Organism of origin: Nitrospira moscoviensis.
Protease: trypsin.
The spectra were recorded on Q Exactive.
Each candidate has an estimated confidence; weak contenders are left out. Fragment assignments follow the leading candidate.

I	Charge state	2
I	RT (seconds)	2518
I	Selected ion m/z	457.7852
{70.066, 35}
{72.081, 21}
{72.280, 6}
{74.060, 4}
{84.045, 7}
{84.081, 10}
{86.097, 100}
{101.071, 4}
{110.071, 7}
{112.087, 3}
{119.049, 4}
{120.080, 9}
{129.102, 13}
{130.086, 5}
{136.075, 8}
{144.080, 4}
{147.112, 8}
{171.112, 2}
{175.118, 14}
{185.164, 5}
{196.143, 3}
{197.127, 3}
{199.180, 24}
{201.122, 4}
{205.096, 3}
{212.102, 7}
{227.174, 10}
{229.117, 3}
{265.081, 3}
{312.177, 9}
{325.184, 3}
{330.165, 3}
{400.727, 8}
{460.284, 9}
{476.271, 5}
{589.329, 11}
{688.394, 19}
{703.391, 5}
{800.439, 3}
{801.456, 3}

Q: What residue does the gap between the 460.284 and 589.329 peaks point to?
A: Peak-to-peak difference 129.045; matches glutamate (E), residue mass 129.043.

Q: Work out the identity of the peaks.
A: 175.118 = y1, 460.284 = y4, 589.329 = y5, 688.394 = y6, 227.174 = b2, 199.180 = a2, 201.122 = internal-VE-CO, 229.117 = internal-VE, 330.165 = internal-VET, 72.081 = imm. V, 74.060 = imm. T, 84.045 = imm. E-H2O, 86.097 = imm. L/I, 112.087 = imm. R-NH3

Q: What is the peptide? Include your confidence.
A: LLVETIAR, probability 99%

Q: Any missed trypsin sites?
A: None present.

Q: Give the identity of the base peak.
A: Peak m/z 86.097 -> imm. L/I: the immonium ion of leucine or isoleucine.

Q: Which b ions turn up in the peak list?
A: b2.

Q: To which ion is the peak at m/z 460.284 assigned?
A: The ion y4 gives the peak at m/z 460.284; it corresponds to the last 4 residues (TIAR), charge 1+.